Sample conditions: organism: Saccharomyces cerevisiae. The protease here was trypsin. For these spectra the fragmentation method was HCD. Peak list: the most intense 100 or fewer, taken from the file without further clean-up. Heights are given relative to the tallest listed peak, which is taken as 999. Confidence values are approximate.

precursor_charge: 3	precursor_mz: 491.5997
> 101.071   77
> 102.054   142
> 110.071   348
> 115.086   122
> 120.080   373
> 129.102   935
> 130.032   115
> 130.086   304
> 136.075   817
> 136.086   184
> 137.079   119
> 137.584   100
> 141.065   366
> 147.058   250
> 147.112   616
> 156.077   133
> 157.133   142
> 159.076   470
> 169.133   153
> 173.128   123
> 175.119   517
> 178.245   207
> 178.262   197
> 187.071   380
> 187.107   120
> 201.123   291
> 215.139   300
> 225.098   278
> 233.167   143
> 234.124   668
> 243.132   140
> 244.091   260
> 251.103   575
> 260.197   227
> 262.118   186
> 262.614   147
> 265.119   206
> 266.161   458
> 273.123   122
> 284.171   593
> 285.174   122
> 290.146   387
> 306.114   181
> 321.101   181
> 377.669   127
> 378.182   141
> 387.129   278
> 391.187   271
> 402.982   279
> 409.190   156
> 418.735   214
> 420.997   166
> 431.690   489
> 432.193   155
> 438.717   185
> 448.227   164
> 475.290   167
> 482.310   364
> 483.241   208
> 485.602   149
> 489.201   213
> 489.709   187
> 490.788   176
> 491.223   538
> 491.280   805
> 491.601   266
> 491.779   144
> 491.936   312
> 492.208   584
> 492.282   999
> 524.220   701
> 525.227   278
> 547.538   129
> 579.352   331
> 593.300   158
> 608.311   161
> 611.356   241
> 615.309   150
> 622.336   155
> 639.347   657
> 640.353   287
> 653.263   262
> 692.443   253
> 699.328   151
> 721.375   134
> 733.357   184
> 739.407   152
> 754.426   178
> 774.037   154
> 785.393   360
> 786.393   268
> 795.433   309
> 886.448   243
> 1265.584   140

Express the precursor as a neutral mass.
1471.777 Da, i.e. (m/z − 1.00728) × 3.

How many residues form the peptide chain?
Its length is 12 residues.

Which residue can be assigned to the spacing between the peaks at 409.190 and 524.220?
That is a gap of 115.030, so it matches aspartate (D) (residue mass 115.027).

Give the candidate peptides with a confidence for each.
RHDDEKLTAFLK
Confidence: confident, 99%
Not ruled out: none in contention

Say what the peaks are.
102.054: imm. E
110.071: imm. H
120.080: imm. F
129.102: y1-H2O
130.086: y1-NH3
147.112: y1
260.197: y2
262.614: b4(2+)
391.187: b6(2+)
409.190: b3
438.717: b7-H2O(2+)
475.290: y8(2+)
485.602: parent-H2O(3+)
491.601: parent(3+)
491.936: parent(3+) iso1
524.220: b4
525.227: b4 iso1
579.352: y5
653.263: b5
692.443: y6